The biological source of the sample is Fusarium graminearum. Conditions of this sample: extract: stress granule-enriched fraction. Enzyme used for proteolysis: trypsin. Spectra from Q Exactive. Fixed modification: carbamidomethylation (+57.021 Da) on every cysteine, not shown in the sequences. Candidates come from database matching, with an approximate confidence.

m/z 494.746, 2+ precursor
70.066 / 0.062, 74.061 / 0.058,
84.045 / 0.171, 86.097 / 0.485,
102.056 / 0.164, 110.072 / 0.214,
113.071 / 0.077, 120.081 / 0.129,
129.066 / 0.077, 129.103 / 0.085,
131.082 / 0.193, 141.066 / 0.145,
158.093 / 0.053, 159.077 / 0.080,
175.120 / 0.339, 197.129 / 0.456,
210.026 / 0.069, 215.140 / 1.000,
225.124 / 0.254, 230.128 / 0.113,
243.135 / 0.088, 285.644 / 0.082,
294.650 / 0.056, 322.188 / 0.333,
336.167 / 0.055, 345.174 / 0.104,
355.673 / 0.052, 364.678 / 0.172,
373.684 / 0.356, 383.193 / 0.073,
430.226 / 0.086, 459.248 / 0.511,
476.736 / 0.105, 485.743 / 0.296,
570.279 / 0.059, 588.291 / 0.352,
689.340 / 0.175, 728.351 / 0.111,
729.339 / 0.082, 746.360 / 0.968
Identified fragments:
m/z 175.12: y1 +R
m/z 322.19: y2 +F
m/z 459.25: y3 +H
m/z 588.29: y4 +E
m/z 294.65: y4^2
m/z 689.34: y5 +T
m/z 345.17: y5^2
m/z 746.36: y6 +G
m/z 373.68: y6^2
m/z 430.23: y7^2 +L
m/z 243.14: b2 +EL
m/z 158.09: y1-NH3
m/z 570.28: y4-H2O
m/z 285.64: y4-H2O^2
m/z 336.17: y5-H2O^2
m/z 728.35: y6-H2O
m/z 729.34: y6-NH3
m/z 364.68: y6-H2O^2
m/z 225.12: b2-H2O
m/z 383.19: b4-H2O
m/z 102.06: a1
m/z 215.14: a2
m/z 485.74: parent-H2O^2
m/z 131.08: int(GT-CO)
m/z 141.07: int(GT-H2O)
m/z 159.08: int(GT)
m/z 74.06: imm(T)
m/z 84.05: imm(E-H2O)
m/z 86.10: imm(L/I)
m/z 110.07: imm(H)
m/z 120.08: imm(F)
Top candidate: ELGTEHFR (99%)
Molecular formula: C43H65N13O14; Theoretical neutral mass: 987.4774 Da; Intensity explained: 87%; Cleavages seen: 7 of 7; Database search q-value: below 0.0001; Precursor neutral mass: 987.477 Da; Order not shown by the fragments: none